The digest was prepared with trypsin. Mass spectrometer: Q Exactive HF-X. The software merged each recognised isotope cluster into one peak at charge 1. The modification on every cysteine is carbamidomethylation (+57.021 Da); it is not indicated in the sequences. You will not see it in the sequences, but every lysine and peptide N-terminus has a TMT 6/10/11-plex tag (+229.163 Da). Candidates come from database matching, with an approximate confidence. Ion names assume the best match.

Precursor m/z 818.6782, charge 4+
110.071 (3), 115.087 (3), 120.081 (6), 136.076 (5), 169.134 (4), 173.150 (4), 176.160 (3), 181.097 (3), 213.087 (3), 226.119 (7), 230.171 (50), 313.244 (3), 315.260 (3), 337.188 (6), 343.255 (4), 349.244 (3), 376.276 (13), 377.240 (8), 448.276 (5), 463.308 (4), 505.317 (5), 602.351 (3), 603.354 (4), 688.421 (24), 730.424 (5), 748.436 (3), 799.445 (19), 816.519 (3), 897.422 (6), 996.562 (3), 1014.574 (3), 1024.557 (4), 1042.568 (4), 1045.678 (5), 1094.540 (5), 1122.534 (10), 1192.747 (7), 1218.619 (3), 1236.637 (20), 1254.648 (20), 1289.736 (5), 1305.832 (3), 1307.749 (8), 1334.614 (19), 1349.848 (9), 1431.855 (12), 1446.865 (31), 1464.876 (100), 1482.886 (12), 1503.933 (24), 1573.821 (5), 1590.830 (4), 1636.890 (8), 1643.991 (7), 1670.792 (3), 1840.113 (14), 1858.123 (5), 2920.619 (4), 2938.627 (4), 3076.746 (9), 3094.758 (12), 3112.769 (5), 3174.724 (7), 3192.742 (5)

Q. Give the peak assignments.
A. {"120.081": "imm F", "230.171": "cleaved tag", "315.260": "a1", "343.255": "b1", "376.276": "y1", "463.308": "y2", "688.421": "y4", "730.424": "b4", "799.445": "b5-H3PO4", "816.519": "PTIFK internal", "897.422": "b5", "1024.557": "b7-H3PO4", "1045.678": "y5", "1094.540": "a7", "1122.534": "b7", "1192.747": "y6", "1236.637": "b9-H3PO4", "1305.832": "y7", "1334.614": "b9", "1503.933": "y9", "1643.991": "y11-H3PO4", "1670.792": "b13-H3PO4", "1840.113": "y13-H3PO4"}

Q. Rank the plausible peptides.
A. IACRS(+79.97)PQPDPVGT(+79.97)PTIFKPQSK (confidence 98%)

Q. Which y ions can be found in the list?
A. y1, y2, y4, y5, y6, y7 and y9.